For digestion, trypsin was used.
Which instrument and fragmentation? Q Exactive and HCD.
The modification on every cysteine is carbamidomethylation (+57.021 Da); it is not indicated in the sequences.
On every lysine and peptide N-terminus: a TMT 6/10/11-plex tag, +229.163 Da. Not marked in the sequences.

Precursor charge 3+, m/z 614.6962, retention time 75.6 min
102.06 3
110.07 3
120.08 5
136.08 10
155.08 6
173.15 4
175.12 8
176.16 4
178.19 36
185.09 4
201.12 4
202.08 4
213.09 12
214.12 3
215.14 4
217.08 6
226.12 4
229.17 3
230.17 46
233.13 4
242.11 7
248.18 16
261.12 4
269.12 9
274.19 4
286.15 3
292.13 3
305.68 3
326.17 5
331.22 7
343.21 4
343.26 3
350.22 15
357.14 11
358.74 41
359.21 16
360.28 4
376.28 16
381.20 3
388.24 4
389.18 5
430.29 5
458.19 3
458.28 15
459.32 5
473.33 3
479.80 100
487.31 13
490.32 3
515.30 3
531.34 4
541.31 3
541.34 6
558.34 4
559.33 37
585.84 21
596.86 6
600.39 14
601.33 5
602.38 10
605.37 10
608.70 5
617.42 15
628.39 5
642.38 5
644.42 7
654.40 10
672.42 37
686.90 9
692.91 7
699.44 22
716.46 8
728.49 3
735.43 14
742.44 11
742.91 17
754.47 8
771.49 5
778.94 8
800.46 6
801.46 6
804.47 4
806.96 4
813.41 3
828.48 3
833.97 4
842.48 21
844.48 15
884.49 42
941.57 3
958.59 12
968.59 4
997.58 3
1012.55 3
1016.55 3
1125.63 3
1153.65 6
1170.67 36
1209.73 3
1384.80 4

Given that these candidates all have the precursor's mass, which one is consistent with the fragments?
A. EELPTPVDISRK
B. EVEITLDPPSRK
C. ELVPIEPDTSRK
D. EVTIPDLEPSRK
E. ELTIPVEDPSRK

D fits best. b and y ions that find a matching peak: 4 for A, 10 for B, 3 for C, 17 for D and 5 for E.

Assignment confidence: 0.99
Fragment matches:
- 479.80: y6^2
- 230.17: cleaved tag
- 884.49: b6
- 358.74: y4^2
- 559.33: b3
- 672.42: b4
- 1170.67: y8
- 699.44: y4-NH3
- 585.84: y8^2
- 376.28: y1
- 359.21: b1
- 458.28: b2
- 350.22: y4-NH3^2
- 958.59: y6
- 213.09: PD internal
- 742.44: y11^2
- 654.40: b4-H2O
- 602.38: y3-NH3
- 716.46: y4
- 331.22: a1
- 644.42: a4
- 692.91: y10^2
- 1153.65: y8-NH3
- 642.38: y9^2
- 326.17: IPD internal
- 608.70: precursor-H2O^3
- 430.29: a2
- 185.09: PS internal
- 1384.80: y10
- 201.12: VT internal
- 531.34: a3
- 215.14: TI internal
- 828.48: y5-NH3
- 941.57: y6-NH3
- 997.58: b7
- 102.06: immonium E